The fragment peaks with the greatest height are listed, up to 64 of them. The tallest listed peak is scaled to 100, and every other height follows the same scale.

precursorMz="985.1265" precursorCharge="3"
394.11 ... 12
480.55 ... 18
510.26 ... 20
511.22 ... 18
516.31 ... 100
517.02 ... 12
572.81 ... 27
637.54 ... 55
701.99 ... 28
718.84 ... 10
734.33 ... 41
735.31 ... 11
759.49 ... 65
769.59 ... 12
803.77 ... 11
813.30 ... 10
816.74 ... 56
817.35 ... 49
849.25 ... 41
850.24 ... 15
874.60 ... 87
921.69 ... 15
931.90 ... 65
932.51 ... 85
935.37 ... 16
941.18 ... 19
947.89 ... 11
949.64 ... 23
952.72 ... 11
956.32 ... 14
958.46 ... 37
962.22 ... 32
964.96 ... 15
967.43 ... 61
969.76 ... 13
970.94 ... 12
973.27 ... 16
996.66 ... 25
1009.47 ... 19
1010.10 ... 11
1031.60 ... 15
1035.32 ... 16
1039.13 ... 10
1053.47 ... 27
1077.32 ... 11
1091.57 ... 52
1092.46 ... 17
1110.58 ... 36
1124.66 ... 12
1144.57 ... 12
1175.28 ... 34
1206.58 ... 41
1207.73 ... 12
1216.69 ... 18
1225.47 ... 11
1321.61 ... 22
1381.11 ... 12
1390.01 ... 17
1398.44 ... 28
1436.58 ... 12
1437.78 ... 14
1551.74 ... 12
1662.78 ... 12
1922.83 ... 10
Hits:
  [+229.1629]-K[+229.1629]AEEDLEEDDDDELDETLSER 0.99
Modifications: a TMT 6/10/11-plex tag on the N-terminus and a TMT 6/10/11-plex tag on K1
Formula: C115[13C]8H195N27[15N]2O54
Monoisotopic mass: 2952.3613 Da
Error: -1.2 ppm
Bond coverage: 14 of 20
Source protein: Mitochondrial import receptor subunit TOM22 homolog (Tomm22, Q75Q41)
Location: 27-47
Organism: Rattus norvegicus
Peptide ends: one end was not made by the enzyme
Order taken from the database: K1-D5, L18-E20
Identified fragments:
- 516.31: b5 2+
- 572.81: b6 2+
- 637.54: b7 2+
- 701.99: b8 2+
- 718.84: y12 2+
- 734.33: y6
- 735.31: y6 isotope
- 759.49: a3 or b9 2+
- 769.59: b3-H2O
- 816.74: b10 2+
- 849.25: y7
- 850.24: y7 isotope
- 874.60: b11 2+
- 931.90: b12 2+
- 962.22: y16 2+
- 996.66: b13 2+
- 1031.60: b5
- 1053.47: b14 2+
- 1091.57: y9
- 1092.46: y9 isotope
- 1110.58: b15 2+
- 1144.57: b6
- 1175.28: b16 2+
- 1206.58: y10
- 1207.73: y10 isotope
- 1216.69: b17-H2O 2+
- 1225.47: b17 2+
- 1321.61: y11
- 1381.11: b20-H2O 2+
- 1390.01: b20 2+
- 1436.58: y12
- 1551.74: y13
- 1922.83: y16

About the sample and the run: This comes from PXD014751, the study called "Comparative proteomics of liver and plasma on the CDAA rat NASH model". Organism of origin: Rattus norvegicus. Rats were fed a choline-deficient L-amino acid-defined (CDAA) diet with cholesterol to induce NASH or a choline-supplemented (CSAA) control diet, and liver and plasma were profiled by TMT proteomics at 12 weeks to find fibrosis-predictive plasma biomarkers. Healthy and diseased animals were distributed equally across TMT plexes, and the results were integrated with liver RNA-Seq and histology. Protease used: trypsin. The spectra come from Orbitrap Fusion Lumos, and fragmentation was by CID. Fragment masses are of low resolution, good to about 0.5 m/z.